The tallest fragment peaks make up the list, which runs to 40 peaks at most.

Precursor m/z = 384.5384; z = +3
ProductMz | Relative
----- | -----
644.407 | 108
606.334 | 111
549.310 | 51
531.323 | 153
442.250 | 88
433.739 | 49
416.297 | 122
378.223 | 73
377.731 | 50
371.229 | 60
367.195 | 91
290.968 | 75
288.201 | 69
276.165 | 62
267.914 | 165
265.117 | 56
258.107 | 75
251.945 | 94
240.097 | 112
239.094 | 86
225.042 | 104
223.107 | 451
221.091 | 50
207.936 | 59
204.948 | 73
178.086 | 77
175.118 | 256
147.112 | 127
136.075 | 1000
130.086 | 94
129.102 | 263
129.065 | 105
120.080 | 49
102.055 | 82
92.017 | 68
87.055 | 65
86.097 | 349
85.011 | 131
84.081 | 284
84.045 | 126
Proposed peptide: SYEQIDKLR
Est. probability: 99%
Monoisotopic mass: 1150.5982 Da
Precursor mass error: -4.2 ppm
Matched intensity: 61%
Bond coverage: 5 of 8
Protein's organism: Nitrospira moscoviensis
Observed mass: 1150.593 Da
Fragment assignments: 136.08 is imm(Y), 223.11 is a2, 86.10 is imm(L/I), 84.08 is imm(K-NH3), 175.12 is y1, 531.32 is y4, 84.05 is imm(E-H2O), 416.30 is y3, 240.10 is int EQ-H2O, 644.41 is y5, 442.25 is y7-H2O(2+), 102.06 is imm(E), 258.11 is int EQ, 378.22 is y6-NH3(2+), 288.20 is y2, 377.73 is y6-H2O(2+)

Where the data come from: Origin (species): Nitrospira moscoviensis. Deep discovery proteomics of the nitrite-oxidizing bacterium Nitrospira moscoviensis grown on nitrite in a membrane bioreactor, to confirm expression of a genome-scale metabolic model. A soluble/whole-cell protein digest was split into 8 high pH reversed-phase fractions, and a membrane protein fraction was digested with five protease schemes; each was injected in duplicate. Sample conditions: run type: fraction series; strain: M-1; genome: NZ_CP011801.1; material: cells; medium: NOB mineral salts medium with nitrite; setting: membrane bioreactor, steady state; extract: soluble protein fraction, high pH reversed-phase fractionated; fraction: high pH fraction 3. Digestion protease: trypsin. Mass spectrometer used: Q Exactive.